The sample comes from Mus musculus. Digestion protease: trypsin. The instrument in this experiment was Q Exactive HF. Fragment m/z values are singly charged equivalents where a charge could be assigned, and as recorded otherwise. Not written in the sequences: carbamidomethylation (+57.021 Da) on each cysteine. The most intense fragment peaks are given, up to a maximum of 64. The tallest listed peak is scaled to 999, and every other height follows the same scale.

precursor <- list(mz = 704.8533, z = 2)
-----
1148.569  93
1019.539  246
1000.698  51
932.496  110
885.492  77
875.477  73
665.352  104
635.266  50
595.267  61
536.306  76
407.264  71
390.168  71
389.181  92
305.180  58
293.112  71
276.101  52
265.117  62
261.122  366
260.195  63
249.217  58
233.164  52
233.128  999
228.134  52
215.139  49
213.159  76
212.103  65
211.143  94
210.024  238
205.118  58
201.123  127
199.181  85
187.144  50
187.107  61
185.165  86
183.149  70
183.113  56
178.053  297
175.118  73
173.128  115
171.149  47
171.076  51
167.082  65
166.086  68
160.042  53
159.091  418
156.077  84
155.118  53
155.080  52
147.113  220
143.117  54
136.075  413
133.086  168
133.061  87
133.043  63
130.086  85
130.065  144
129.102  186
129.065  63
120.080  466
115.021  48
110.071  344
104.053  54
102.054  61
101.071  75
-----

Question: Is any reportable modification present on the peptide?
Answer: No modification to report.

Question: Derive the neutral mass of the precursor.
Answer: The m/z less the proton mass (1.00728), all multiplied by 2, is 1407.692 Da.

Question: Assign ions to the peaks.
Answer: y1 +K at 147.113; y2 +L at 260.195; y3 +F at 407.264; y4 +E at 536.306; y5 +E at 665.352; y7 +PL at 875.477; y8 +G at 932.496; y9 +S at 1019.539; y10 +E at 1148.569; b2 +PY at 261.122; b3 +E at 390.168; y1-H2O at 129.102; y1-NH3 at 130.086; a2 at 233.128; GP internal at 155.080; PL-CO internal at 183.149; PL internal at 211.143; YE-CO internal at 265.117; YE internal at 293.112; Imm-E at 102.054; Imm-F at 120.080; Imm-Y at 136.075

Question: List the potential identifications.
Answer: PYESGPLEEFLK
Confidence: 99%

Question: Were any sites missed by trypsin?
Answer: No missed cleavages.

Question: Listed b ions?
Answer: b2 and b3.

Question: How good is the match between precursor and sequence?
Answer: The error is -0.1 ppm, given a calculated m/z of 704.8534.